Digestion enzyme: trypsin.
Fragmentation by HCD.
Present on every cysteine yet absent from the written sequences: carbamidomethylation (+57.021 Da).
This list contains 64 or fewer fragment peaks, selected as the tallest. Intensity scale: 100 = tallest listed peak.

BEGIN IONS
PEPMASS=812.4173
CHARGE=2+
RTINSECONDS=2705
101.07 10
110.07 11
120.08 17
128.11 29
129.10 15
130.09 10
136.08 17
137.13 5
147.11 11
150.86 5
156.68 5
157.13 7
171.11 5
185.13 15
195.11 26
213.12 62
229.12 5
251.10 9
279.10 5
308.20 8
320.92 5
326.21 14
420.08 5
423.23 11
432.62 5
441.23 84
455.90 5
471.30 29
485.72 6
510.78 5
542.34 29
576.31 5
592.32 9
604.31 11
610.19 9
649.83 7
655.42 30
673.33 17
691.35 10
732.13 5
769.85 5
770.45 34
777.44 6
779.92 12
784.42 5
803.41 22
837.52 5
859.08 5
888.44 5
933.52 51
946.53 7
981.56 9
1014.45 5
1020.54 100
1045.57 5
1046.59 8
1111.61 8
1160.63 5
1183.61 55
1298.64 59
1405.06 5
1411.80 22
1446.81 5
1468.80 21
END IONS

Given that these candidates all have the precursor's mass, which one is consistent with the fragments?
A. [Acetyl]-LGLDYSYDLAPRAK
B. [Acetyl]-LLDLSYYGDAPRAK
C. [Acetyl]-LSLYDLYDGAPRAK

Option A. Tally of matched b and y ions: 16 for A, 3 for B and 4 for C.

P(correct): 99%
Fragment annotation:
* 128.11 = a1
* 129.10 = y1-H2O
* 130.09 = y1-NH3
* 136.08 = imm(Y)
* 147.11 = y1
* 171.11 = internal GL
* 185.13 = a2
* 195.11 = b2-H2O
* 213.12 = b2
* 229.12 = internal LD
* 251.10 = internal YS
* 279.10 = internal DY
* 308.20 = b3-H2O
* 326.21 = b3
* 423.23 = b4-H2O
* 441.23 = b4
* 471.30 = y4
* 510.78 = y9²⁺
* 542.34 = y5
* 592.32 = y10²⁺
* 604.31 = b5
* 649.83 = y11²⁺
* 655.42 = y6
* 673.33 = b6-H2O
* 770.45 = y7
* 803.41 = prec-H2O²⁺
* 933.52 = y8
* 1020.54 = y9
* 1183.61 = y10
* 1298.64 = y11